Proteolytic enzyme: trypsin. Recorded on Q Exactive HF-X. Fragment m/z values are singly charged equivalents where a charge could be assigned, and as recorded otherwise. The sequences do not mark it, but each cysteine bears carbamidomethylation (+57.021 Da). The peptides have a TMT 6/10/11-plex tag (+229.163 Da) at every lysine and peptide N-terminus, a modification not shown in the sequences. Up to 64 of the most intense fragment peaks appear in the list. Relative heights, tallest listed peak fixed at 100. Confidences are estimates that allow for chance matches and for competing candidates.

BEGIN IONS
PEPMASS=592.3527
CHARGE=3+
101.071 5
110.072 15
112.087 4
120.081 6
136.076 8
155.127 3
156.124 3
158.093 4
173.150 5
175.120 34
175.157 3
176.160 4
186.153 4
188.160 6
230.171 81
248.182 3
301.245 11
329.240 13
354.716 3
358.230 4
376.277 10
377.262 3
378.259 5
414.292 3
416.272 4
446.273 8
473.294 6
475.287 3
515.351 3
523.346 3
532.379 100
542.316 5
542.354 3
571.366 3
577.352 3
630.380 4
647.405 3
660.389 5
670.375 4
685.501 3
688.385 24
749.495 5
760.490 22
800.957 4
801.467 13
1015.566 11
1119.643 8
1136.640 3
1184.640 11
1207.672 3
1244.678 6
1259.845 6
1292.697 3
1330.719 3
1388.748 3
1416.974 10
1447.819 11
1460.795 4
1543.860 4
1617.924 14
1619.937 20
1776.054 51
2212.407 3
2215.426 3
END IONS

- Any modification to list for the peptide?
  Modifications to report: none.

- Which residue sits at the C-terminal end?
  Residue: arginine (R).

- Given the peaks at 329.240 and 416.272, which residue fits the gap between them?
  They sit 87.032 apart, and that matches serine (S) (residue mass 87.032).

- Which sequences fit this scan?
    VSGSQIVDIDKR	almost certain

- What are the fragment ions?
  101.071 [imm(Q)], 112.087 [imm(R-17)], 158.093 [y1-17], 175.120 [y1], 230.171 [intact tag], 301.245 [a1], 329.240 [b1], 416.272 [b2], 473.294 [b3], 515.351 [y2-17], 532.379 [y2], 542.316 [b4-18], 630.380 [y3-17], 647.405 [y3], 660.389 [a5], 670.375 [b5-18], 688.385 [b5], 760.490 [y4], 801.467 [b6], 1015.566 [b8]

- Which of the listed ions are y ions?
  y1, y2, y3 and y4.

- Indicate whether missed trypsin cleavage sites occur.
  1 missed: after K11.

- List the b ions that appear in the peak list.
  b1, b2, b3, b5, b6 and b8.